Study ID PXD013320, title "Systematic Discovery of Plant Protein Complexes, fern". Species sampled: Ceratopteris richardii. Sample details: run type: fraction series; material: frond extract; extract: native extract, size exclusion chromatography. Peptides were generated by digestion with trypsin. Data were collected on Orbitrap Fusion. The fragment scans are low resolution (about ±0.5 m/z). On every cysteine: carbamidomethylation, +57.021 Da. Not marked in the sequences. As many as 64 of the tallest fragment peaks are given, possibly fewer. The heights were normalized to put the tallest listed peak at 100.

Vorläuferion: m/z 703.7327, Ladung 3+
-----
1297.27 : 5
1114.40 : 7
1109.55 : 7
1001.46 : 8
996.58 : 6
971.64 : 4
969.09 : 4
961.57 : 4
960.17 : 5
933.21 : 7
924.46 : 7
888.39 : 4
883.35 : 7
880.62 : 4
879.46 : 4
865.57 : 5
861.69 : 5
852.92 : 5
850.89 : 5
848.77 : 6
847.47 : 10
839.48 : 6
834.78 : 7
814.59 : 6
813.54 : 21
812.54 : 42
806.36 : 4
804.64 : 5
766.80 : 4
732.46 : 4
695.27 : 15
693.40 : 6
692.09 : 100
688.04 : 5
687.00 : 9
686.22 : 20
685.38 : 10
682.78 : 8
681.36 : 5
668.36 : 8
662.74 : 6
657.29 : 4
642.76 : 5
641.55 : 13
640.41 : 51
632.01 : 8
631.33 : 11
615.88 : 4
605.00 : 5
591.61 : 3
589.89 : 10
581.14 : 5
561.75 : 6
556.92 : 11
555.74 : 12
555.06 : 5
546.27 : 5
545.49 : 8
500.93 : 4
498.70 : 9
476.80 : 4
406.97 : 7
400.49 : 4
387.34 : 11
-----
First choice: QVWIGQNGLLSTPAVSAVIR, probability 90%
PTMs: none | Formula: C95H157N27O27 | Error: +1.0 ppm | Explained intensity: 33% | Bonds covered: 7 of 19
Labelled peaks: {"387.34": "y3", "545.49": "y5", "812.54": "y8", "500.93": "y10^2+", "848.77": "y17^2+", "883.35": "b8", "996.58": "b9", "1109.55": "b10", "555.74": "b10^2+", "695.27": "b6-17", "865.57": "b8-18", "589.89": "b11-18^2+", "640.41": "b12-18^2+", "813.54": "y8 isotope"}